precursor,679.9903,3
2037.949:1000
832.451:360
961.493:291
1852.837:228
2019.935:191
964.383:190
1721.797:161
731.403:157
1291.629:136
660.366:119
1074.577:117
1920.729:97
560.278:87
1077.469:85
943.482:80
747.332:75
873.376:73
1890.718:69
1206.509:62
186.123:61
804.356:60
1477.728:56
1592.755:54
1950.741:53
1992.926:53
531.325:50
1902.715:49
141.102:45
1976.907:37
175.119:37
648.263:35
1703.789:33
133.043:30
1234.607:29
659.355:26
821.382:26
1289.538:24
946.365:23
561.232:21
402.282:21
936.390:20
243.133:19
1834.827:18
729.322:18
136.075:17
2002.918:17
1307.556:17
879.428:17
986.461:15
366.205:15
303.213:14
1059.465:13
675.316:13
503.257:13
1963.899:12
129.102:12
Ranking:
#1 [Carbamidomethyl]-KMEDSVGC[Carbamidomethyl]LETAEEVKR, probability 80%
#2 K[Carbamidomethyl]MEDSVGC[Carbamidomethyl]LETAEEVKR, probability 10%
From protein: Myosin-9 (MYH9, P35579); Protein positions: 1372-1388; Precursor neutral mass: 2036.949 Da
Peak labels under the best match: y1 175.119 | y2 303.213 | y3 402.282 | y4 531.325 | y5 660.366 | y6 731.403 | y6²⁺ 366.205 | y7 832.451 | y8 961.493 | y9 1074.577 | y10 1234.607 | y11 1291.629 | y13 1477.728 | y14 1592.755 | y15 1721.797 | y16 1852.837 | b1 186.123 | b4 561.232 | b5 648.263 | b6 747.332 | b7 804.356 | b8 964.383 | b9 1077.469 | b10 1206.509 | b11 1307.556 | y8-H2O 943.482 | y15-H2O 1703.789 | y16-H2O 1834.827 | b6-H2O 729.322 | b8-H2O 946.365 | b9-H2O 1059.465 | b11-H2O 1289.538 | a8 936.390 | prec 2037.949 | internal LE 243.133 | immonium C(cam) 133.043

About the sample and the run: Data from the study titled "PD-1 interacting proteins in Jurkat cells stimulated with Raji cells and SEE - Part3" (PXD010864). Sample organism: Homo sapiens. The protein sample was treated with trypsin for digestion. Acquisition instrument: Orbitrap Fusion Lumos. Fragment peaks have been charge-reduced to 1+ wherever their charge could be determined.